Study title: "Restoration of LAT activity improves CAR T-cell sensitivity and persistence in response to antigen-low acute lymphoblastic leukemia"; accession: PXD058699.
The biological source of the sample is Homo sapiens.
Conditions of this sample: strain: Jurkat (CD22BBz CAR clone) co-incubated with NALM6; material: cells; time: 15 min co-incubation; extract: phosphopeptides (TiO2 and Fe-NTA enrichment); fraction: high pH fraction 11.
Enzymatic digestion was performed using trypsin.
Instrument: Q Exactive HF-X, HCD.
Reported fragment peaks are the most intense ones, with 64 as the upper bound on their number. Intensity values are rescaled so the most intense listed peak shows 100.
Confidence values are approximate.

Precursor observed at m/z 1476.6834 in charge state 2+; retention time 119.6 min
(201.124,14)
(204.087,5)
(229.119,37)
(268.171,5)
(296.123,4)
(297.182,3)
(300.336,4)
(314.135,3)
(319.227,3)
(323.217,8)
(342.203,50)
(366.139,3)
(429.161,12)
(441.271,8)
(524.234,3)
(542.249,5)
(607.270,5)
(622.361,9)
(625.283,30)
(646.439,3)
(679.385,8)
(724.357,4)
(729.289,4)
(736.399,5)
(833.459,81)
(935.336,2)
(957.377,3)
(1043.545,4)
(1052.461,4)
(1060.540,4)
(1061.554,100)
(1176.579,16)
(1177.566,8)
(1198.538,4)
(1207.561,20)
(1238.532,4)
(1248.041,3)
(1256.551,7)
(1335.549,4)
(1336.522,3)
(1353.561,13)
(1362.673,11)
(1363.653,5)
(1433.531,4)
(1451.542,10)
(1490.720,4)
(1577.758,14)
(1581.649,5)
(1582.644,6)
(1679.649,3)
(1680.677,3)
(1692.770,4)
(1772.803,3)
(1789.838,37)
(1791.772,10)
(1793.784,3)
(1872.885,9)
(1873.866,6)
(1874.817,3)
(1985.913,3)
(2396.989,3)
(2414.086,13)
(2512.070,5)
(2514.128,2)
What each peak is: 268.17 (y2+); 622.36 (y6+); 679.39 (y7+); 736.40 (y8+); 833.46 (y9+); 1061.55 (y11+); 1176.58 (y12+); 1362.67 (y13+); 1490.72 (y14+); 1577.76 (y15+); 1692.77 (y16+); 1789.84 (y17+); 2512.07 (y23+); 1256.55 (y23++); 229.12 (b2+); 342.20 (b3+); 441.27 (b4+); 1043.55 (y11-H2O+); 1772.80 (y17-NH3+); 1872.89 (y18-H3PO4+); 2396.99 (y22-H2O+); 2414.09 (y23-H3PO4+); 1207.56 (y23-H3PO4++); 1248.04 (y23-NH3++); 201.12 (a2+); 296.12 (internal-PSE-H2O); 314.14 (internal-PSE); 429.16 (internal-PSED); 542.25 (internal-PSEDL); 729.29 (internal-PDSQWD)
Call: DILVPSEDLT[Phospho]PDSQWDPMPGGPGSLSR[Label:13C(6)]
Est. probability: 0.55
Could also be: DILVPS[Phospho]EDLTPDSQWDPMPGGPGSLSR[Label:13C(6)] (confidence 0.45)
Organism: Homo sapiens | Precursor neutral mass: 2951.352 Da